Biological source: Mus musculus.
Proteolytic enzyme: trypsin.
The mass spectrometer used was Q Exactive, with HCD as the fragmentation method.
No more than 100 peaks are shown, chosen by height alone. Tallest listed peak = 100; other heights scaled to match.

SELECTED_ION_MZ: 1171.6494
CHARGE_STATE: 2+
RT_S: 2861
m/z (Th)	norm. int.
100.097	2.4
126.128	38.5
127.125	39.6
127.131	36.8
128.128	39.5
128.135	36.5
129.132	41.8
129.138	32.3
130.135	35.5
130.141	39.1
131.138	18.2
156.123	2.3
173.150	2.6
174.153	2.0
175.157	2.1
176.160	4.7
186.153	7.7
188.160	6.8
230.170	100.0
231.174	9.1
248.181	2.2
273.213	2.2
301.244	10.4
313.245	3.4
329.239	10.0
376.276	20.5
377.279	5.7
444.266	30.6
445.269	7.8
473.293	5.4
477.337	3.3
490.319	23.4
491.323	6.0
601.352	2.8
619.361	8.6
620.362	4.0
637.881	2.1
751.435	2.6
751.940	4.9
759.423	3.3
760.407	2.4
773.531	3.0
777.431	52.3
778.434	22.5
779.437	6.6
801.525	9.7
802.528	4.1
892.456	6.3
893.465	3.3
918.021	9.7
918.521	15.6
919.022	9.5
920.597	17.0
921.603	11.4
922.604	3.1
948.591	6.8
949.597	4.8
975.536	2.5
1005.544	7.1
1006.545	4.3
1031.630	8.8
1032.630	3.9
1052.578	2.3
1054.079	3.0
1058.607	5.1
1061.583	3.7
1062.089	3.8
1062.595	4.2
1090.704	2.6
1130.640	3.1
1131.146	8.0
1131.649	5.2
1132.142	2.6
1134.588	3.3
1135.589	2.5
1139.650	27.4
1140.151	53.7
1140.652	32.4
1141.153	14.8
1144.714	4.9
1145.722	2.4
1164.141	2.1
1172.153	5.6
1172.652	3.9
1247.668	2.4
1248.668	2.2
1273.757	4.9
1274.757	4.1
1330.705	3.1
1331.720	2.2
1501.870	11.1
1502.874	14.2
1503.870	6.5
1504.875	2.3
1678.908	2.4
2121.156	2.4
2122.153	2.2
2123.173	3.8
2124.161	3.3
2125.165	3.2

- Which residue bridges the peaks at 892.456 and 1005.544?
  The gap equals 113.088 and corresponds to leucine or isoleucine (L/I), which has a residue mass of 113.084.

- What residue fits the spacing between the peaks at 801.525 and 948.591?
  It works out to 147.066, which fits phenylalanine (F) (residue mass 147.068).

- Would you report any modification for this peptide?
  Yes, namely a TMT 6/10/11-plex tag on the N-terminus, a TMT 6/10/11-plex tag on K3, oxidation on M5 and a TMT 6/10/11-plex tag on K14.

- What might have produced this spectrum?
  1. (+229.16)-VDK(+229.16)FM(+15.99)IELDGTENK(+229.16) [99%]

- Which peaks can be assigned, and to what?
  230.17 [whole tag] | 1140.15 [parent-CH4SO++ M+1] | 777.43 [y5] | 129.13 [reporter] | 127.13 [reporter] | 128.13 [reporter] | 130.14 [reporter] | 126.13 [reporter] | 127.13 [reporter] | 128.14 [reporter] | 130.14 [reporter] | 1140.65 [parent-CH4SO++ M+2] | 129.14 [reporter] | 444.27 [b2] | 1139.65 [parent-CH4SO++] | 490.32 [y2] | 778.43 [y5 M+1] | 376.28 [y1] | 131.14 [reporter] | 920.60 [a4] | 1141.15 [parent-CH4SO++ M+3] | 1502.87 [b9-CH4SO M+1] | 921.60 [a4 M+1] | 1501.87 [b9-CH4SO] | 301.24 [a1] | 329.24 [b1] | 801.53 [b3] | 231.17 [whole tag M+1] | 1031.63 [b5-CH4SO] | 619.36 [y3] | 445.27 [b2 M+1] | 1005.54 [y7] | 948.59 [b4] | 779.44 [y5 M+2] | 1503.87 [b9-CH4SO M+2] | 892.46 [y6] | 491.32 [y2 M+1] | 377.28 [y1 M+1] | 473.29 [y2-NH3] | 1273.76 [b7-CH4SO] | 1144.71 [b6-CH4SO] | 949.60 [b4 M+1] | 1006.55 [y7 M+1] | 1274.76 [b7-CH4SO M+1] | 802.53 [b3 M+1] | 620.36 [int DK(+229.16)F] | 1032.63 [b5-CH4SO M+1] | 759.42 [y5-H2O] | 1134.59 [y8] | 893.47 [y6 M+1] | 1330.71 [y10-CH4SO] | 922.60 [a4 M+2] | 773.53 [a3] | 601.35 [y3-H2O] | 1135.59 [y8 M+1] | 1145.72 [b6-CH4SO M+1] | 760.41 [y5-NH3] | 1247.67 [y9] | 1504.88 [b9-CH4SO M+3] | 1248.67 [y9 M+1]

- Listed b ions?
  b1, b2, b3 and b4.

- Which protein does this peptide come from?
  Beta-enolase (Eno3, P21550), residues 90 to 103.

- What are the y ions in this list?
  y1, y2, y3, y5, y6, y7, y8 and y9.

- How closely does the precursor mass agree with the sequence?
  The calculated value is m/z 1171.6477, and the resulting error is +1.5 ppm.